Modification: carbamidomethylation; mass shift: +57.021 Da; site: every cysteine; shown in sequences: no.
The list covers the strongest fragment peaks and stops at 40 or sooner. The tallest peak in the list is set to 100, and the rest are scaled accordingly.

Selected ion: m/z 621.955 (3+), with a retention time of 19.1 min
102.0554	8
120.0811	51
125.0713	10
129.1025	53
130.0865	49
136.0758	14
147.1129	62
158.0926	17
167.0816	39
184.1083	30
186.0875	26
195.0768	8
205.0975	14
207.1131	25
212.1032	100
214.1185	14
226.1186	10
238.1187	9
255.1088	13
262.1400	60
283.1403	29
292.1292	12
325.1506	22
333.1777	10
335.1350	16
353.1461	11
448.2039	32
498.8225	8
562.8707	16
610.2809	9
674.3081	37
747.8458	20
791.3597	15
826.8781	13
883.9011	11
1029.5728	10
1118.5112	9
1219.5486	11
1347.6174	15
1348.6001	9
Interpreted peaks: y1 = 147.1129, y2 = 262.1400, y4 = 448.2039, y10 = 1118.5112, y11 = 1219.5486, y11(2+) = 610.2809, y13 = 1347.6174, y14(2+) = 747.8458, y15(2+) = 791.3597, y16(2+) = 826.8781, y17(2+) = 883.9011, b2 = 212.1032, b3 = 283.1403, y1-H2O = 129.1025, y1-NH3 = 130.0865, b2-NH3 = 195.0768, b4-NH3 = 353.1461, a2 = 184.1083, int. NA-CO = 158.0926, int. NA = 186.0875, int. FG = 205.0975, int. SFG = 292.1292, Imm-E = 102.0554, Imm-F = 120.0811
Assignment: PNASFGATSSRNPEGEDK (prob. 0.99)
Modifications: none
Formula: C76H118N24O31
Calculated monoisotopic mass: 1862.8395 Da
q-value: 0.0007
Protein: Protein-glutamine gamma-glutamyltransferase E (Tgm3, Q08189)
Taxon: Mus musculus
Precursor neutral mass: 1862.843 Da
Order not shown by the fragments: G6-A7, S9-E14, G15-E16

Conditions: In terms of species, the sample is from Mus musculus. Recorded for this sample: treatment: germ-free. Enzyme: trypsin. Fragmentation | HCD.